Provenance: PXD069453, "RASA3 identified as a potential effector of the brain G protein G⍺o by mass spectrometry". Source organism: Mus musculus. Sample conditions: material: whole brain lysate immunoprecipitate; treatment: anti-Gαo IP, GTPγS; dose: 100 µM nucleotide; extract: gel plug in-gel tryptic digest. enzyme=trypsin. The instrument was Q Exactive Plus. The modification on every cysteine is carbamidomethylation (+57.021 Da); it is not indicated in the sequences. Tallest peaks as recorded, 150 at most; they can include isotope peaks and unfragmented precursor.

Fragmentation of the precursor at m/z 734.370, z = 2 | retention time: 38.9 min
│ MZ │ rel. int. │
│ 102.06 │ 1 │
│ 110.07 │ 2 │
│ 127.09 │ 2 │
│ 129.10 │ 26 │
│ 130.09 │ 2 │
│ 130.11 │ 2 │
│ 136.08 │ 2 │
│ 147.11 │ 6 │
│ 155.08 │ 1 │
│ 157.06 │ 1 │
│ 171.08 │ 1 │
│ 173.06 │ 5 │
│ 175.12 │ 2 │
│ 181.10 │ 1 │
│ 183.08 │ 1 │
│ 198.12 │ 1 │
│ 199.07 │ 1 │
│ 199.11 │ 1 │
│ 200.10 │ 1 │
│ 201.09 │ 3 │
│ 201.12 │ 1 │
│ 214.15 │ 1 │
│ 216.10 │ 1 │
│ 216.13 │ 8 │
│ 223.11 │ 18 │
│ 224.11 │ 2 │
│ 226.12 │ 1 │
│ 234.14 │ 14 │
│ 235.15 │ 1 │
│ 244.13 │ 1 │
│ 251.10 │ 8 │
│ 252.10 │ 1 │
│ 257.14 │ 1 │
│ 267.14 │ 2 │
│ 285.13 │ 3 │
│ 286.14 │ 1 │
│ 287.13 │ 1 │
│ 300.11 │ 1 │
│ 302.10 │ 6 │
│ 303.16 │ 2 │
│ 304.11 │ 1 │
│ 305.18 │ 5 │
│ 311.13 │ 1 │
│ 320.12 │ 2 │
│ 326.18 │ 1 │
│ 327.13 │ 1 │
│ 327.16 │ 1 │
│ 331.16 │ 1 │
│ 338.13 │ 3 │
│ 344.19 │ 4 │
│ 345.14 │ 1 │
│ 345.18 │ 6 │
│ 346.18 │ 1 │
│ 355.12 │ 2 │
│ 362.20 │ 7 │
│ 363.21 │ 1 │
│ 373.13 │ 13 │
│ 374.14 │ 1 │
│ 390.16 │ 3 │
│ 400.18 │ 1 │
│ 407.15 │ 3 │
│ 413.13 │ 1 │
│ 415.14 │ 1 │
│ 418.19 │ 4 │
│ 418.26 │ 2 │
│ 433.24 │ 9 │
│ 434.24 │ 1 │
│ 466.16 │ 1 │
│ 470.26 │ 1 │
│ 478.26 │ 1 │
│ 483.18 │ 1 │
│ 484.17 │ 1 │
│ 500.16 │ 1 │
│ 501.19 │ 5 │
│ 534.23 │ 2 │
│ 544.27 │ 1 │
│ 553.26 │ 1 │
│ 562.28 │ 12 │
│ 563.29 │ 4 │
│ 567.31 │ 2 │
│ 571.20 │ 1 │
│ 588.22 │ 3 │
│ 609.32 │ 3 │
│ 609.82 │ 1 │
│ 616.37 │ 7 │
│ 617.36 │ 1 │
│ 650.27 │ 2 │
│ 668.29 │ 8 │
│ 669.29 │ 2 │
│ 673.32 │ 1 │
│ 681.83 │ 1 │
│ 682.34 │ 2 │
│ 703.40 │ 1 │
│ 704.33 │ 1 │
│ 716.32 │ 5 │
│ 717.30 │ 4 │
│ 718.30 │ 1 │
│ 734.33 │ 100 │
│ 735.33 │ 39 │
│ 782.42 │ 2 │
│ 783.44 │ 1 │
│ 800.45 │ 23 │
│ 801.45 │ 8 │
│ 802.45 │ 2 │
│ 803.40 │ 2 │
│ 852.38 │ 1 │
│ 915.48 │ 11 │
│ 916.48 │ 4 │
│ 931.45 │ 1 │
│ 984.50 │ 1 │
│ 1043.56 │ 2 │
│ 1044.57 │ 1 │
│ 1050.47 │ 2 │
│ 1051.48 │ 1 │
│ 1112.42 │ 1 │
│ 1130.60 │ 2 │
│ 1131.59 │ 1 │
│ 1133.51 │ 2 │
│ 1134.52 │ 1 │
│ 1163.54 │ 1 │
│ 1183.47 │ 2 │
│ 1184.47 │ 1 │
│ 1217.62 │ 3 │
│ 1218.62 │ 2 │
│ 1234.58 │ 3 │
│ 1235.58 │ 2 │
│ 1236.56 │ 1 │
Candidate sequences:
- SYSSKDPSPTLASK, probability 99%
Modified residues: none
Share of listed intensity explained: 41%
Backbone bonds with an ion: 11 of 13
Species: Mus musculus
Matched peaks: 129.10 y1-H2O | 800.45 y8 | 223.11 a2 | 234.14 y2 | 915.48 y9 | 668.29 b6 | 801.45 y8 M+1 | 216.13 y2-H2O | 251.10 b2 | 616.37 y6 | 147.11 y1 | 305.18 y3 | 418.19 SSKD internal | 916.48 y9 M+1 | 1234.58 b12 | 338.13 b3 | 407.15 b4-H2O | 609.32 y12++ | 224.11 a2 M+1 | 669.29 b6 M+1 | 130.09 y1-NH3 | 802.45 y8 M+2 | 418.26 y4 | 320.12 b3-H2O | 136.08 Imm-Y | 1235.58 b12 M+1 | 650.27 b6-H2O | 303.16 SSK internal | 1043.56 y10 | 130.11 y1-H2O M+1 | 1050.47 b10 | 682.34 y13-NH3++ | 567.31 PSPTLA internal | 1130.60 y11 | 235.15 y2 M+1 | 1163.54 b11 | 199.11 PT internal | 331.16 SKD internal | 852.38 b8 | 1044.57 y10 M+1 | 703.40 y7 | 609.82 y12++ M+1 | 553.26 b5 | 1051.48 b10 M+1 | 252.10 b2 M+1 | 244.13 KD internal | 286.14 SPT internal | 470.26 PTLAS internal | 181.10 PT-H2O internal